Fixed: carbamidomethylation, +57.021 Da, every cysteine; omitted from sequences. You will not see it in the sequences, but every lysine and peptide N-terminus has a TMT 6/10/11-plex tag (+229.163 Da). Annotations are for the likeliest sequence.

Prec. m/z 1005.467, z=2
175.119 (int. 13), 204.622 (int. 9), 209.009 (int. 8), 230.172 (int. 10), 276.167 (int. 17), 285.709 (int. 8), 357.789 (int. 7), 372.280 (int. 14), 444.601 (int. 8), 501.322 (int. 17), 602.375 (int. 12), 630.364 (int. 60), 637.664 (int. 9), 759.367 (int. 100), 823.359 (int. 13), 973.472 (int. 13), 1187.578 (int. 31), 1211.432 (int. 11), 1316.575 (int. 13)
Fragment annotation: 175.119 (y1 +R) | 276.167 (y2 +T) | 823.359 (y7) | 501.322 (b3 +GLT) | 630.364 (b4 +E) | 1187.578 (b10) | 759.367 (y7-64) | 1316.575 (y13-64) | 372.280 (a2) | 973.472 (prec-64(2+)) | 230.172 (cleaved tag)
Proposed peptides: {"GLTEPNSGSDPSSM[+15.9949]ETR": "very likely, 85%", "GLTEPNSGSDP[+15.9949]SSMETR": "long shot, 5%"}
Too few site-determining ions to place the modification firmly.
Formula: C77[13C]4H133N22[15N]O34S; Calculated mass: 2008.9211 Da; Intensity explained: 81%; Source protein: Glutaryl-CoA dehydrogenase, mitochondrial (GCDH, Q92947); Protein's organism: Homo sapiens; Neutral mass: 2008.919 Da; Stretches of unproven order: G1-T3, P5-D10, P11-E15

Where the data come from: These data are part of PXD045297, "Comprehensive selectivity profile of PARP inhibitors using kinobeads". Sample: Homo sapiens. Conditions of this sample: material: lysate mix of HEK293, K-562, HepG2 cells and placenta; method: kinobeads pull-down, TMT labelled. enzyme=trypsin.